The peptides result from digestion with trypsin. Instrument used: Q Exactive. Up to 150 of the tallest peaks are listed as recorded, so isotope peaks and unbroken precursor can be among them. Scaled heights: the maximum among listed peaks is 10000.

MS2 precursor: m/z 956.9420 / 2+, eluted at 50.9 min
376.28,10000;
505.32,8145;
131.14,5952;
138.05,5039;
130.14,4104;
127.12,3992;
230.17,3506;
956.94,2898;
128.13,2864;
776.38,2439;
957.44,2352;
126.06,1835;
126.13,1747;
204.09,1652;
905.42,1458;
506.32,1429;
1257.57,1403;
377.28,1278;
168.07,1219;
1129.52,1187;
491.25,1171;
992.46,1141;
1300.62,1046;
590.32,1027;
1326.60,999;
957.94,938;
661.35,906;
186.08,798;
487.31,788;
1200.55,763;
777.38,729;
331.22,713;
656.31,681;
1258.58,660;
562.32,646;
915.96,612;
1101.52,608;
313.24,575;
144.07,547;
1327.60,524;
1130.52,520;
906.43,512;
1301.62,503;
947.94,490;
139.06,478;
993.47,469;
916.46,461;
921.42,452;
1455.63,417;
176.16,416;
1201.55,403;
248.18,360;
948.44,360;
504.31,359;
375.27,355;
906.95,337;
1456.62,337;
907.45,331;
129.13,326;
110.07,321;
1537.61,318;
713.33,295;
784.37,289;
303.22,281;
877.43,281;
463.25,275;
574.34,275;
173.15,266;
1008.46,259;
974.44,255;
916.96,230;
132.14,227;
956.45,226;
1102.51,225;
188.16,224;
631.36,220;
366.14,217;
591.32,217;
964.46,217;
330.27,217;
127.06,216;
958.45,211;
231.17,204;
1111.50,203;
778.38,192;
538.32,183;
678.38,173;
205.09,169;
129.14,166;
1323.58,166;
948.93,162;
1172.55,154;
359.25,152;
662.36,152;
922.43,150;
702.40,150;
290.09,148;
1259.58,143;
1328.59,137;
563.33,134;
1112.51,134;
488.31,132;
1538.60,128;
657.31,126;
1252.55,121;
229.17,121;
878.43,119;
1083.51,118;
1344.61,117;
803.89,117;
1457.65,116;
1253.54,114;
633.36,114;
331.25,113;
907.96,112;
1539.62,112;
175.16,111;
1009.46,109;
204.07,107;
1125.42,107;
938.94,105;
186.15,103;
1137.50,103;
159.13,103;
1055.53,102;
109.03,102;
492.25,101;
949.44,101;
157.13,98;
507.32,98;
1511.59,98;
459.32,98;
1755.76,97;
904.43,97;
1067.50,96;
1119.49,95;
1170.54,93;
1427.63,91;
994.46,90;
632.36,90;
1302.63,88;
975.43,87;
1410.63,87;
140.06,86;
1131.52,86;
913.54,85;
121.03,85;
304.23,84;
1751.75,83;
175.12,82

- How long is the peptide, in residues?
  It has 13 residues.

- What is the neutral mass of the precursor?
  1911.869 Da, i.e. (m/z − 1.00728) × 2.

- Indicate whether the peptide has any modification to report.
  Yes. On the peptide: a TMT 6/10/11-plex tag on the N-terminus, carbamidomethylation on C2, trioxidation on C11 and a TMT 6/10/11-plex tag on K13.

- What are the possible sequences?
  (tmt)-TC(cam)VADESHAGC(triox)EK(tmt), 90%

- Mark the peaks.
  110.07 -> imm. H; 126.13 -> tag reporter; 127.12 -> tag reporter; 128.13 -> tag reporter; 129.13 -> tag reporter; 129.14 -> tag reporter; 130.14 -> tag reporter; 131.14 -> tag reporter; 132.14 -> tag reporter iso1; 230.17 -> cleaved tag; 231.17 -> cleaved tag iso1; 303.22 -> a1; 331.22 -> b1; 359.25 -> y1-NH3; 376.28 -> y1; 377.28 -> y1 iso1; 463.25 -> a2; 487.31 -> y2-H2O; 488.31 -> y2-H2O iso1; 491.25 -> b2; 492.25 -> b2 iso1; 505.32 -> y2; 506.32 -> y2 iso1; 507.32 -> y2 iso2; 562.32 -> a3; 563.33 -> a3 iso1; 590.32 -> b3; 591.32 -> b3 iso1; 633.36 -> a4; 656.31 -> y3; 657.31 -> y3 iso1; 661.35 -> b4; 662.36 -> b4 iso1; 713.33 -> y4; 776.38 -> b5; 777.38 -> b5 iso1; 778.38 -> b5 iso2; 784.37 -> y5; 877.43 -> a6; 878.43 -> a6 iso1; 905.42 -> b6; 906.43 -> b6 iso1; 921.42 -> y6; 922.43 -> y6 iso1; 947.94 -> p-H2O²⁺; 948.44 -> p-H2O²⁺ iso1; 956.94 -> p²⁺; 957.44 -> p²⁺ iso1; 957.94 -> p²⁺ iso2; 958.45 -> p²⁺ iso3; 964.46 -> a7; 974.44 -> b7-H2O; 992.46 -> b7; 993.47 -> b7 iso1; 994.46 -> b7 iso2; 1008.46 -> y7; 1009.46 -> y7 iso1; 1101.52 -> a8; 1111.50 -> b8-H2O; 1112.51 -> b8-H2O iso1; 1119.49 -> y8-H2O; 1129.52 -> b8; 1130.52 -> b8 iso1; 1131.52 -> b8 iso2; 1137.50 -> y8; 1200.55 -> b9; 1201.55 -> b9 iso1; 1257.57 -> b10; 1258.58 -> b10 iso1; 1259.58 -> b10 iso2; 1537.61 -> b12

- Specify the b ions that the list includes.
  b1, b2, b3, b4, b5, b6, b7, b8, b9, b10 and b12.